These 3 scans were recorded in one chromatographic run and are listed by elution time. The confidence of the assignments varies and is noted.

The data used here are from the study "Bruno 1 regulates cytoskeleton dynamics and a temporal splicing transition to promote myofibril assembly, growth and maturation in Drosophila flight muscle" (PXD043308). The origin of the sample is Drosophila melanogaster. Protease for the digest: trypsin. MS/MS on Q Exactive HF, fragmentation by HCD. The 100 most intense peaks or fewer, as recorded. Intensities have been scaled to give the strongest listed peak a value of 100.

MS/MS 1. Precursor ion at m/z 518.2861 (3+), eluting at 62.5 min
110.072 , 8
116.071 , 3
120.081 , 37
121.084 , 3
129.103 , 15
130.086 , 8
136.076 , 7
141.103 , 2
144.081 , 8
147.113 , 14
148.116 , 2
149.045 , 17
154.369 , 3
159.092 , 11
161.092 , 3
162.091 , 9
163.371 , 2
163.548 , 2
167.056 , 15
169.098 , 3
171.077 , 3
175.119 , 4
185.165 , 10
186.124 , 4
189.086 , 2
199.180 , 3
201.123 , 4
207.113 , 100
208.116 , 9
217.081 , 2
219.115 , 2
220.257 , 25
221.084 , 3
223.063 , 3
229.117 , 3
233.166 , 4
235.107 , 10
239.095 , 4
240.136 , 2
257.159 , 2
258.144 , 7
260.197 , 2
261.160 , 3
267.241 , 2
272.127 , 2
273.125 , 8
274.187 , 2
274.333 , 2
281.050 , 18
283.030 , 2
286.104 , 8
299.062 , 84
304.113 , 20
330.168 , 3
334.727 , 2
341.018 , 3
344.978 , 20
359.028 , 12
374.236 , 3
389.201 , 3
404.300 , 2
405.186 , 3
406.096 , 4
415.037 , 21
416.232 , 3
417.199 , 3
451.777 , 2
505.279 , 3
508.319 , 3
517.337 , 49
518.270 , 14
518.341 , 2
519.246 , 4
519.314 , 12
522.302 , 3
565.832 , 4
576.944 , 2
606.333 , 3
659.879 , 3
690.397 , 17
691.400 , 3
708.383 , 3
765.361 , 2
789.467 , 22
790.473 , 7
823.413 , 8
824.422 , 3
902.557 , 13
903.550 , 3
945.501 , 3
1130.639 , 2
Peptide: SFSTDLLVK[+57.0215]MVQK (0.75)
Peak assignments: 120.081: immonium F, 121.084: immonium F M+1, 129.103: y1-H2O, 130.086: y1-NH3, 147.113: y1, 148.116: y1 M+1, 207.113: a2, 208.116: a2 M+1, 235.107: b2, 257.159: y2-H2O, 258.144: y2-NH3, 286.104: STD-H2O internal, 304.113: STD internal, 330.168: TDL internal, 374.236: y3, 416.232: VK[+57.0215]M internal, 417.199: STDL internal, 451.777: y7++, 505.279: y4, 508.319: y8++, 565.832: y9++, 659.879: y11++, 690.397: y5, 691.400: y5 M+1, 789.467: y6, 790.473: y6 M+1, 902.557: y7, 1130.639: y9

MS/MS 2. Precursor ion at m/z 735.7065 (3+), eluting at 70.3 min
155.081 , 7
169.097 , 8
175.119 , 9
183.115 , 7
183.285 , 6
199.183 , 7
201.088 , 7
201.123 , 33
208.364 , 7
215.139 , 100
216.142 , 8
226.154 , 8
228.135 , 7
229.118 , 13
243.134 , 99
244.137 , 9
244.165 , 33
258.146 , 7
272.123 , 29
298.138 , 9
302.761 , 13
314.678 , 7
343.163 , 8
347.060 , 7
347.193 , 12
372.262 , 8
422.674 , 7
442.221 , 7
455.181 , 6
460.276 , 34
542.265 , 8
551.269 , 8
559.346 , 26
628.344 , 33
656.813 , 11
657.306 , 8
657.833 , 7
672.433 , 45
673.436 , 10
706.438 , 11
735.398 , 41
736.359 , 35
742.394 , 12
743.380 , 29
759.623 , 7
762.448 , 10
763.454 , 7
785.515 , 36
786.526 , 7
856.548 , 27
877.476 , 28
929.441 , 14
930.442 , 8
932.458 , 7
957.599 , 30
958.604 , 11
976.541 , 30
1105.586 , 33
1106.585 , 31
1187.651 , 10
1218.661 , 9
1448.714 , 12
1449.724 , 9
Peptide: LEVGDLEDDIEVDLNYKPK selected as M+1 (0.99)
Modified residues: none
Monoisotopic mass: 2203.0896 Da
Intensity explained: 42%
Peak assignments: 215.139: a2, 216.142: a2 M+1, 226.154: y2-H2O, 243.134: b2, 244.137: b2 M+1, 244.165: y2, 272.123: VGD internal, 343.163: DLN internal, 372.262: y3, 762.448: y6, 763.454: y6 M+1, 877.476: y7, 976.541: y8, 1105.586: y9, 1106.585: y9 M+1, 1218.661: y10, 1448.714: y12, 1449.724: y12 M+1

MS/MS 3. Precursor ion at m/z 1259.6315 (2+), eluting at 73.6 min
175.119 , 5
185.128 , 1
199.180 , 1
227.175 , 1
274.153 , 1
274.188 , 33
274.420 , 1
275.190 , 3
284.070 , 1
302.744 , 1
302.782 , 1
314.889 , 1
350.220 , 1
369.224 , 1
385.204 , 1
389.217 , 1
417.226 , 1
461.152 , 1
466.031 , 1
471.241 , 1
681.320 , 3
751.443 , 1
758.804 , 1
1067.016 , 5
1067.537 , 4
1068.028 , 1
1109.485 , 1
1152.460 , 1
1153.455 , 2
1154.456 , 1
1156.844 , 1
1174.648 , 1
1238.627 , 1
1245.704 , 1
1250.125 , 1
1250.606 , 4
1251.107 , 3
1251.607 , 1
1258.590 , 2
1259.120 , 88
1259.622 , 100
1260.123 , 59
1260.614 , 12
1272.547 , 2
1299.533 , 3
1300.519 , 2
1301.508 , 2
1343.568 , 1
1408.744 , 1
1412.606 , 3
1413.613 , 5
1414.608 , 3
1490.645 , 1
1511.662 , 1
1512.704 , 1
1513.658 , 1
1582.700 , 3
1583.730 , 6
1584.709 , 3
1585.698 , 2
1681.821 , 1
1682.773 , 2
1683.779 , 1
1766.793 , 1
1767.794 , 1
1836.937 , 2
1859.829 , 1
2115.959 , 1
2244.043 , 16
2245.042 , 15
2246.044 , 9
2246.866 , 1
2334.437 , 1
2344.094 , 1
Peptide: ALAEPLRYLFAYGNQEYEDVR selected as M+1 (0.99)
Modified residues: none
Monoisotopic mass: 2516.2336 Da
Intensity explained: 82%
Source protein: Glutathione S-transferase S1 (GstS1, P41043)
Peak assignments: 175.119: y1, 185.128: b2, 274.188: y2, 275.190: y2 M+1, 385.204: b4, 389.217: y3, 681.320: y5, 751.443: b7, 1067.016: y17++, 1109.485: y9, 1174.648: b10, 1245.704: b11, 1250.125: prec-H2O++, 1250.606: prec-NH3++, 1251.107: prec-NH3++ M+1, 1251.607: prec-NH3++ M+2, 1259.120: prec++, 1259.622: prec++ M+1, 1260.123: prec++ M+2, 1272.547: y10, 1343.568: y11, 1408.744: b12, 1490.645: y12, 1766.793: y14, 1767.794: y14 M+1, 1836.937: b16, 2244.043: b19, 2245.042: b19 M+1, 2246.044: b19 M+2